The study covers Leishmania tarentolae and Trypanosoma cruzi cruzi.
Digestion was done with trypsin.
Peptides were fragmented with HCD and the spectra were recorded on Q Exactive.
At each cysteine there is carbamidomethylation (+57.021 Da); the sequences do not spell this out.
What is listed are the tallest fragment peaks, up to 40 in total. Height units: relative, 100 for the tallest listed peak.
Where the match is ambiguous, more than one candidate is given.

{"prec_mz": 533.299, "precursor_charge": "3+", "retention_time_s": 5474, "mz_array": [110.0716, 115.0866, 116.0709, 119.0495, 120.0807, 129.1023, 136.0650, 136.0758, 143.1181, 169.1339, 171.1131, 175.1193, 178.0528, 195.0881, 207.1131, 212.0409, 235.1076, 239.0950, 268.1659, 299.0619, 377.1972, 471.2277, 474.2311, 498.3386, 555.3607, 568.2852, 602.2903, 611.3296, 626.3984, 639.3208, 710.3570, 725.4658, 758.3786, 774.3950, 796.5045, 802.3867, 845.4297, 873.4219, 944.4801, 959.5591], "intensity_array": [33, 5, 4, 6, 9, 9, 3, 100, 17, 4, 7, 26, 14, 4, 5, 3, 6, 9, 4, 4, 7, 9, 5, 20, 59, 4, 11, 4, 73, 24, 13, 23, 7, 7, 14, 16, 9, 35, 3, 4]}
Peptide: AQRDPAYAVAGPLLR, probability 99%
Chemical formula: C71H116N22O20 | Cleavages seen: 9 of 14 | Taxon: Leishmania tarentolae | Residues the ladder does not order: A1-D4, P12-L14
Labelled peaks:
y1 175.1193
y4 498.3386
y5 555.3607
y6 626.3984
y7 725.4658
y8 796.5045
y9 959.5591
b4 471.2277
b5 568.2852
b6 639.3208
b7 802.3867
b8 873.4219
a6 611.3296
a8 845.4297
int AV-28 143.1181
int AV 171.1131
int AY-28 207.1131
int AY 235.1076
int GPL 268.1659
immonium Y 136.0758
Apparently also in the isolation window: RSTEAGVGHLLTNRFDMAR (4+), giving y3 377.1972, b4 474.2311, b6 602.2903, b8 758.3786